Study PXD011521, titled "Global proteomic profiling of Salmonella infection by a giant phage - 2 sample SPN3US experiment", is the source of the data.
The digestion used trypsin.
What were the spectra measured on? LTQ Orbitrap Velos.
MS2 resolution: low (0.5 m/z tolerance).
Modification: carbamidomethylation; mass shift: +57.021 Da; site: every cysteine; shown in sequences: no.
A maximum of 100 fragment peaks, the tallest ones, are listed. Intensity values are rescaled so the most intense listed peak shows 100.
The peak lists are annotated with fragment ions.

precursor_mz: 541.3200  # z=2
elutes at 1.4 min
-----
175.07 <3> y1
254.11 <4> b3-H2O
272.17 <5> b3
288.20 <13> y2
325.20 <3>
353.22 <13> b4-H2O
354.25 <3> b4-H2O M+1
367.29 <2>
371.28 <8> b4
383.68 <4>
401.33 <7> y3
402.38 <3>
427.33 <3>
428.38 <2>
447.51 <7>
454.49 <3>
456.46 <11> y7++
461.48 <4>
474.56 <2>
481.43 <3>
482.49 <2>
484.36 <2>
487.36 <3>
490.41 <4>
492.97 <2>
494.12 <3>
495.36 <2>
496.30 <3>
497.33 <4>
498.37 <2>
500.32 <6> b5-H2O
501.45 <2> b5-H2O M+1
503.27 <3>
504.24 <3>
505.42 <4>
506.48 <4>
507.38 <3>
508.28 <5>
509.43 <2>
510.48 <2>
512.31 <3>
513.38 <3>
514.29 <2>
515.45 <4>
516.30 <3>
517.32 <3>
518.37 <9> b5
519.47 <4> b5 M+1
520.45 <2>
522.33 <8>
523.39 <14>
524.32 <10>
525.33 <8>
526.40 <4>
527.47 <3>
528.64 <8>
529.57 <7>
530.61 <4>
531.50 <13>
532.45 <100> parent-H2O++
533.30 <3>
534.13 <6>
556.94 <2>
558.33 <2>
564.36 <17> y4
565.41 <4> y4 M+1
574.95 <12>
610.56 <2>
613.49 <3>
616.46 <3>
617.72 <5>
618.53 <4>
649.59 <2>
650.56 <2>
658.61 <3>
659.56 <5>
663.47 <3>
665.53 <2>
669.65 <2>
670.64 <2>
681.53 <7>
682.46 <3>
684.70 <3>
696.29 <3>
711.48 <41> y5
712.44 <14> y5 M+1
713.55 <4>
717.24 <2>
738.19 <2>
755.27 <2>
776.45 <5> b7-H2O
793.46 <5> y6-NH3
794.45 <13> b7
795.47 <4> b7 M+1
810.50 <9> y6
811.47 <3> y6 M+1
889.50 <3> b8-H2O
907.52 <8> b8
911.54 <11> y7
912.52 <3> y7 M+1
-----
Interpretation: GLTVFYLLR
Confidence: almost certain
Mods: none
Molecular formula: C53H84N12O12
Mass error: -7.1 ppm
Explained intensity: 54%
Backbone bonds with an ion: 7 of 8
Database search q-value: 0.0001
Neutral mass: 1080.625 Da
Residues whose order the peaks leave open: G1-L2